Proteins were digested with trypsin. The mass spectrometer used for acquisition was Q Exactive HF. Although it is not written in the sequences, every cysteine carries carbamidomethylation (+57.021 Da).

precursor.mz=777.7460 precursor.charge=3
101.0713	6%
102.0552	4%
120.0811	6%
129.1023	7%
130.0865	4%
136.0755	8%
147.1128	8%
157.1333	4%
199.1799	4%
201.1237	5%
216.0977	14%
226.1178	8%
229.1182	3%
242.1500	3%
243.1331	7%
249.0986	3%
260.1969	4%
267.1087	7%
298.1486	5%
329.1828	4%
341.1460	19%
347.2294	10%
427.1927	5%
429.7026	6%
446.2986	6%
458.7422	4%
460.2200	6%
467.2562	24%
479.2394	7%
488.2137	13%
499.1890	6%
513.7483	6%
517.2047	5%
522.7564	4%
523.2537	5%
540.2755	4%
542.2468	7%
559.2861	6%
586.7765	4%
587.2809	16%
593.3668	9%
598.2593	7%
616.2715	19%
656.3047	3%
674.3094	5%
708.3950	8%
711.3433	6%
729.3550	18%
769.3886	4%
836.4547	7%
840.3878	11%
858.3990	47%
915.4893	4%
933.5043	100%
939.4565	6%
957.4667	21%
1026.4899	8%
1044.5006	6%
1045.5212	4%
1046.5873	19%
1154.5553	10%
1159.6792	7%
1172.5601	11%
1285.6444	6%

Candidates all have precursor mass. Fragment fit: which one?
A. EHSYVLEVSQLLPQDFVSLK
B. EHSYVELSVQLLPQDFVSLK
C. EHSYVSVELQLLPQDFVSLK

The answer is EHSYVLEVSQLLPQDFVSLK, option A. Count of matched b and y ions: 24 for A, 21 for B and 19 for C.

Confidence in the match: 99%
Fragment matches: 147.1128 y_1+; 260.1969 y_2+; 347.2294 y_3+; 446.2986 y_4+; 593.3668 y_5+; 708.3950 y_6+; 836.4547 y_7+; 933.5043 y_8+; 467.2562 y_8++; 1046.5873 y_9+; 1159.6792 y_10+; 267.1087 b_2+; 517.2047 b_4+; 616.2715 b_5+; 729.3550 b_6+; 858.3990 b_7+; 429.7026 b_7++; 957.4667 b_8+; 479.2394 b_8++; 1044.5006 b_9+; 522.7564 b_9++; 1172.5601 b_10+; 586.7765 b_10++; 1285.6444 b_11+; 129.1023 y_1-H2O+; 130.0865 y_1-NH3+; 915.4893 y_8-H2O+; 458.7422 y_8-NH3++; 249.0986 b_2-H2O+; 499.1890 b_4-H2O+; 598.2593 b_5-H2O+; 711.3433 b_6-H2O+; 840.3878 b_7-H2O+; 939.4565 b_8-H2O+; 1026.4899 b_9-H2O+; 513.7483 b_9-H2O++; 1154.5553 b_10-H2O+; 102.0552 a_1+; 201.1237 int SL; 216.0977 int SQ; 226.1178 int PQ; 229.1182 int EV; 242.1500 int QL; 243.1331 int LE; 329.1828 int SQL; 341.1460 int PQD; 488.2137 int PQDF; 587.2809 int PQDFV; 101.0713 imm Q; 120.0811 imm F; 136.0755 imm Y